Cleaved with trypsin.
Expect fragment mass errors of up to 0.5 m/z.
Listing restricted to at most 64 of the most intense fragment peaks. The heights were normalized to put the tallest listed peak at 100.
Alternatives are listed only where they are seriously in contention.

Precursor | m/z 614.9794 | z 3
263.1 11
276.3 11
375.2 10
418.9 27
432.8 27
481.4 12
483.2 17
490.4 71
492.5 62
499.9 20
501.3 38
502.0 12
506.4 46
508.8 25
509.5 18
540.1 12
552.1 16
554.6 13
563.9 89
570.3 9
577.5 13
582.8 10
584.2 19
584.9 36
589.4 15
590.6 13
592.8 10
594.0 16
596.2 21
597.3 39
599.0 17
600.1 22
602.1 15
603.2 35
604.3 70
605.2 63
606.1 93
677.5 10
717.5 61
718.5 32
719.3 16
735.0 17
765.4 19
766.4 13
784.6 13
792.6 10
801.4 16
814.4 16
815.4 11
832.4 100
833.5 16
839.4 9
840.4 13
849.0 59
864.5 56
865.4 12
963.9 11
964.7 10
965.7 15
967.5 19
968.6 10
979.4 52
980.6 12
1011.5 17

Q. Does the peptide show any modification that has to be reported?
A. No, none.

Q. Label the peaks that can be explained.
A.
y2 +EK	276.3
y3 +V	375.2
y5 +ND	604.3
y6 +L	717.5
y7 +D	832.4
y8 +F	979.4
y9^2 +V	540.1
y14^2	801.4
b7	765.4
b8 +V	864.5
b8^2	432.8
b9 +F	1011.5
b9^2	506.4
b10^2 +D	563.9
b12^2 +LN	677.5
b13^2 +D	735.0
b14^2 +V	784.6
b15^2 +E	849.0
y7-H2O	814.4
y8^2 or y4	490.4
y6 isotope	718.5
y7 isotope	833.5
y8 isotope	980.6

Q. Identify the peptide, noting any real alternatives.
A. LQSHGIEVFDLNDVEK
Reliability: very high
Runners-up: none

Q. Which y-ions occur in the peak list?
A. y2, y3, y5, y6, y7, y8, y9 and y14.

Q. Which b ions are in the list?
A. b7, b8, b9, b10, b12, b13, b14 and b15.

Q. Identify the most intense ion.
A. The signal at m/z 832.4 corresponds to y7, namely the last 7 residues (DLNDVEK), charge 1+.

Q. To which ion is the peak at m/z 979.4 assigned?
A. m/z 979.4 represents y8, namely the last 8 residues (FDLNDVEK), charge 1+.